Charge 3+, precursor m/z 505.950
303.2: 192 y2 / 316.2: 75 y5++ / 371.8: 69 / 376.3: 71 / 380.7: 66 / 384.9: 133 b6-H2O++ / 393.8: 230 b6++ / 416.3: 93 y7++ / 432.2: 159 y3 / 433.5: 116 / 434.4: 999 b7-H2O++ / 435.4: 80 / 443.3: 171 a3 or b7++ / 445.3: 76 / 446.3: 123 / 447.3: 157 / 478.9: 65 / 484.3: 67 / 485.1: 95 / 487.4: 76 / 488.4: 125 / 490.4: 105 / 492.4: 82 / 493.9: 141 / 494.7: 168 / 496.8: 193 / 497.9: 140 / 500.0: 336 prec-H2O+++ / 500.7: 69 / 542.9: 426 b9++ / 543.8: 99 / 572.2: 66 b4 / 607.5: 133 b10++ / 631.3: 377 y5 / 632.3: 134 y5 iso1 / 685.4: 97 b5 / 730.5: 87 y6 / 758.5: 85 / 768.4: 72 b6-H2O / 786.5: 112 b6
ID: [+229.1629]-GPSTLTVQAEQR
Confidence: very strong, 99%
Modified residues: a TMT 6/10/11-plex tag on the N-terminus; Chemical formula: C61[13C]4H111N18[15N]O22; Calculated monoisotopic mass: 1514.8256 Da; Bonds covered: 6 of 11; Protein: Transmembrane protein 200A (TMEM200A, Q86VY9); Neutral mass: 1514.828 Da; Order not fixed by the main ion series: G1-T4, Q8-A9, Q11-R12

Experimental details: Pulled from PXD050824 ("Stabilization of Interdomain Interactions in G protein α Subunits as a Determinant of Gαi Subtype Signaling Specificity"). In terms of species, the sample is from Homo sapiens. Proximity-labeling proteomics compared the interaction partners of the closely related G protein subunits Gαi1 and Gαi2 to explain why Gαi1 engages targets such as PDZ-RhoGEF more strongly. Labeled proteins were digested on bead, multiplexed with TMT 11-plex and fractionated, so each run mixes all conditions. Peptides were produced with trypsin as the protease. The fragmentation method was CID, and the measurements were made on Orbitrap Fusion. Fragments were measured at unit resolution, so match them within 0.5 m/z.